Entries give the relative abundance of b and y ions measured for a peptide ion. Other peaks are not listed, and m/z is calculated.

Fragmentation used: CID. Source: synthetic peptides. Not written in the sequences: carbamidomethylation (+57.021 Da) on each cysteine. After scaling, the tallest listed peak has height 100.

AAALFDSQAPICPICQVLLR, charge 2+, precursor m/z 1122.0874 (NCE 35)
(1368.749 : 100) y11+
(875.426 : 45) b9+
(1158.612 : 27) y9+
(998.582 : 26) y8+
(1439.786 : 26) y12+
(1085.563 : 12) b11+
(788.445 : 11) y6+
(1245.593 : 10) b12+
(804.389 : 10) b8+
(1086.569 : 7) y19++
(1455.730 : 5) b14+
(1654.877 : 4) y14+
(401.287 : 4) y3+
(500.355 : 3) y4+
(1567.845 : 3) y13+
(628.414 : 3) y5+
(1769.904 : 3) y15+
(1051.050 : 3) y18++
(1842.888 : 3) b17+
(589.298 : 3) b6+
(1955.972 : 2) b18+
(474.271 : 2) b5+
(676.330 : 1) b7+
(958.990 : 1) y16++
(1271.696 : 1) y10+
(1743.819 : 1) b16+
(972.479 : 1) b10+
(1615.761 : 1) b15+
(827.942 : 1) y14++
(901.529 : 1) y7+
(684.878 : 1) y11++
(327.203 : 1) b4+
(1916.972 : 1) y16+
(1342.646 : 1) b13+
(636.352 : 1) y10++

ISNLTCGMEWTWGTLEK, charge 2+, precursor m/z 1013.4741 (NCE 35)
(1497.650 : 100) y12+
(1337.620 : 91) y11+
(1598.698 : 88) y13+
(1149.557 : 79) y9+
(834.436 : 75) y7+
(733.388 : 65) y6+
(1020.515 : 54) y8+
(547.309 : 42) y5+
(1192.513 : 30) b10+
(1479.640 : 26) b12+
(1280.598 : 24) y10+
(913.416 : 22) y15++
(1293.560 : 20) b11+
(877.391 : 17) b8+
(529.298 : 12) b5+
(956.932 : 11) y16++
(1637.709 : 11) b14+
(689.329 : 10) b6+
(1536.661 : 10) b13+
(490.287 : 10) y4+
(389.239 : 10) y3+
(1711.782 : 10) y14+
(1879.835 : 10) b16+
(428.250 : 9) b4+
(799.853 : 8) y13++
(856.395 : 8) y14++
(1750.793 : 7) b15+
(746.350 : 7) b7+
(315.166 : 5) b3+
(749.329 : 2) y12++
(640.803 : 2) y10++
(1825.825 : 2) y15+
(575.282 : 1) y9++
(510.761 : 1) y8++
(669.313 : 1) y11++
(1006.433 : 1) b9+
(1912.857 : 1) y16+

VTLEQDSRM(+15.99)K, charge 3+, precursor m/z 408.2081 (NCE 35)
(511.750 : 100) y8++
(562.274 : 39) y9++
(269.144 : 15) y4++
(455.208 : 15) y7++
(201.123 : 15) b2+
(390.687 : 8) y6++
(686.336 : 2) b6+
(537.281 : 2) y4+
(538.756 : 2) b9++
(443.250 : 1) b4+
(314.207 : 1) b3+
(652.308 : 1) y5+
(147.113 : 1) y1+
(294.148 : 1) y2+
(450.249 : 1) y3+
(571.309 : 1) b5+
(780.367 : 1) y6+
(909.409 : 1) y7+
(929.469 : 1) b8+

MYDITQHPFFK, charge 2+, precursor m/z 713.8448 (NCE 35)
(538.302 : 100) y4+
(904.468 : 98) y7+
(889.387 : 69) b7+
(410.138 : 62) b3+
(1132.579 : 46) y9+
(675.361 : 41) y5+
(566.793 : 39) y9++
(1133.508 : 34) b9+
(648.325 : 33) y10++
(1017.552 : 28) y8+
(803.420 : 22) y6+
(1280.577 : 21) b10+
(567.258 : 18) b9++
(295.111 : 12) b2+
(441.250 : 11) y3+
(294.181 : 10) y2+
(509.279 : 10) y8++
(752.328 : 8) b6+
(523.222 : 8) b4+
(624.270 : 7) b5+
(1295.642 : 6) y10+
(452.737 : 5) y7++
(986.440 : 5) b8+
(338.184 : 1) y5++
(402.214 : 1) y6++

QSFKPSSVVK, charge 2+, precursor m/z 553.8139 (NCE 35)
(616.366 : 100) y6+
(960.515 : 42) b9+
(891.530 : 22) y8+
(744.461 : 16) y7+
(489.785 : 15) y9++
(480.761 : 12) b9++
(246.181 : 10) y2+
(861.446 : 10) b8+
(446.269 : 8) y8++
(363.166 : 8) b3+
(345.250 : 7) y3+
(491.261 : 6) b4+
(216.098 : 5) b2+
(519.314 : 4) y5+
(978.562 : 3) y9+
(432.282 : 3) y4+
(431.227 : 2) b8++
(762.378 : 2) b7+
(372.734 : 2) y7++
(588.314 : 1) b5+
(260.160 : 1) y5++
(675.346 : 1) b6+

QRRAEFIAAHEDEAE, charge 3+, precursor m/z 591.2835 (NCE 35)
(812.895 : 100) b14++
(712.855 : 91) b12++
(655.342 : 75) b11++
(522.291 : 68) b9++
(777.376 : 67) b13++
(822.392 : 63) y14++
(486.772 : 33) b8++
(394.712 : 19) b6++
(321.178 : 16) b5++
(451.254 : 13) b7++
(729.269 : 12) y6+
(219.098 : 9) y2+
(463.167 : 7) y4+
(492.717 : 6) y9++
(641.348 : 5) b5+
(984.427 : 4) y9+
(800.306 : 4) y7+
(871.343 : 3) y8+
(1131.495 : 3) y10+
(744.342 : 3) y13++
(285.167 : 3) b2+
(630.773 : 2) y11++
(1043.574 : 2) b9+
(972.537 : 2) b8+
(348.140 : 2) y3+
(221.138 : 2) b3++
(590.820 : 2) b10++
(788.416 : 2) b6+
(666.291 : 2) y12++
(365.138 : 1) y6++
(441.268 : 1) b3+
(1331.575 : 1) y12+
(1180.633 : 1) b10+
(901.500 : 1) b7+

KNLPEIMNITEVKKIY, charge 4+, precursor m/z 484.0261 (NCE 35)
(619.844 : 100) y10++
(413.728 : 61) b7++
(554.324 : 53) y9++
(676.386 : 39) y11++
(451.260 : 38) y11+++
(582.325 : 38) b5+
(695.409 : 23) b6+
(440.761 : 11) y7++
(325.715 : 10) y5++
(497.303 : 10) y8++
(356.229 : 9) b3+
(348.208 : 8) b6++
(291.666 : 8) b5++
(182.081 : 8) y1+
(527.292 : 7) b9++
(526.625 : 6) y13+++
(423.260 : 6) y3+
(453.282 : 6) b4+
(369.885 : 5) y9+++
(602.334 : 4) y15+++
(227.145 : 4) b4++
(577.816 : 3) b10++
(826.449 : 2) b7+
(390.237 : 2) y6++
(564.320 : 2) y14+++
(642.337 : 2) b11++
(243.145 : 1) b2+
(294.176 : 1) y7+++
(546.980 : 1) b14+++
(551.355 : 1) y4+
(217.479 : 1) y5+++
(504.281 : 1) b13+++
(295.165 : 1) y2+
(331.871 : 1) y8+++
(212.134 : 1) y3++
(650.424 : 1) y5+
(779.466 : 1) y6+
(494.274 : 1) y12+++
(260.494 : 1) y6+++
(184.457 : 1) y4+++
(276.181 : 1) y4++
(940.492 : 1) b8+
(880.514 : 1) y7+
(789.434 : 1) y13++

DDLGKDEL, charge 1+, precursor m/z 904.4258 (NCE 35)
(674.372 : 100) y6+
(773.331 : 62) b7+
(789.399 : 32) y7+
(644.289 : 31) b6+
(561.288 : 18) y5+
(504.266 : 11) y4+
(529.262 : 10) b5+
(401.167 : 9) b4+
(344.145 : 2) b3+
(376.171 : 1) y3+

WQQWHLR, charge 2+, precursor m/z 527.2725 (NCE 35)
(739.400 : 100) y5+
(611.341 : 40) y4+
(425.262 : 37) y3+
(315.145 : 24) b2+
(288.203 : 16) y2+
(443.204 : 12) b3+
(879.426 : 11) b6+
(440.217 : 10) b6++
(766.342 : 10) b5+
(867.458 : 7) y6+
(175.119 : 7) y1+
(434.233 : 6) y6++
(629.283 : 5) b4+
(370.204 : 2) y5++
(306.174 : 1) y4++

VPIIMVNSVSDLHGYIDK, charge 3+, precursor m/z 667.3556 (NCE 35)
(845.927 : 100) y15++
(902.469 : 81) y16++
(789.385 : 74) y14++
(723.865 : 18) y13++
(423.229 : 17) y7++
(423.297 : 17) b4+
(1047.510 : 13) y9+
(595.309 : 11) y5+
(554.337 : 11) b5+
(732.367 : 11) y6+
(950.995 : 10) y17++
(927.477 : 10) b17++
(310.213 : 7) b3+
(674.331 : 7) y12++
(524.259 : 6) y9++
(366.687 : 6) y6++
(703.379 : 6) b13++
(538.287 : 5) y4+
(653.405 : 5) b6+
(854.480 : 4) b8+
(960.479 : 4) y8+
(617.309 : 4) y11++
(375.224 : 3) y3+
(262.140 : 3) y2+
(767.448 : 3) b7+
(1155.608 : 3) b11+
(480.743 : 2) y8++
(953.549 : 2) b9+
(197.128 : 2) b2+
(1146.579 : 2) y10+
(1268.692 : 1) b12+
(813.421 : 1) b15++
(1347.654 : 1) y12+
(298.158 : 1) y5++
(1233.611 : 1) y11+
(1040.581 : 1) b10+
(1446.722 : 1) y13+
(1577.763 : 1) y14+

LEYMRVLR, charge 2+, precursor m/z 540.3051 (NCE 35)
(419.242 : 100) y6++
(905.491 : 28) b7+
(175.119 : 11) y1+
(243.134 : 10) b2+
(387.271 : 8) y3+
(792.407 : 5) b6+
(483.763 : 5) y7++
(693.339 : 5) b5+
(406.197 : 4) b3+
(288.203 : 3) y2+
(337.710 : 2) y5++
(837.476 : 2) y6+
(674.413 : 1) y5+
(272.190 : 1) y4++
(396.707 : 1) b6++
(453.249 : 1) b7++
(966.519 : 1) y7+
(543.373 : 1) y4+
(347.173 : 1) b5++

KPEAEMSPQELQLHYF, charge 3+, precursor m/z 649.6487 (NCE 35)
(587.798 : 100) y9++
(809.898 : 98) b14++
(773.350 : 97) b7+
(579.293 : 88) y4+
(891.430 : 81) b15++
(684.827 : 66) b12++
(707.351 : 62) y5+
(620.798 : 54) b11++
(466.208 : 41) y3+
(820.435 : 39) y6+
(741.369 : 38) b13++
(686.318 : 32) b6+
(949.478 : 30) y7+
(555.277 : 27) b5+
(329.150 : 18) y2+
(631.314 : 18) y10++
(499.734 : 13) b9++
(410.721 : 9) y6++
(998.461 : 8) b9+
(1127.504 : 7) b10+
(355.198 : 6) b3+
(354.179 : 6) y5++
(426.235 : 5) b4+
(226.155 : 5) b2+
(1240.588 : 5) b11+
(870.403 : 5) b8+
(1077.536 : 4) y8+
(475.243 : 4) y7++
(1174.589 : 4) y9+
(387.179 : 3) b7++
(909.922 : 3) y15++
(435.705 : 3) b8++
(696.834 : 3) y11++
(861.396 : 3) y14++
(539.272 : 2) y8++
(761.356 : 1) y12++
(343.663 : 1) b6++
(1261.621 : 1) y10+
(278.142 : 1) b5++
(290.150 : 1) y4++
(1368.646 : 1) b12+
(1481.730 : 1) b13+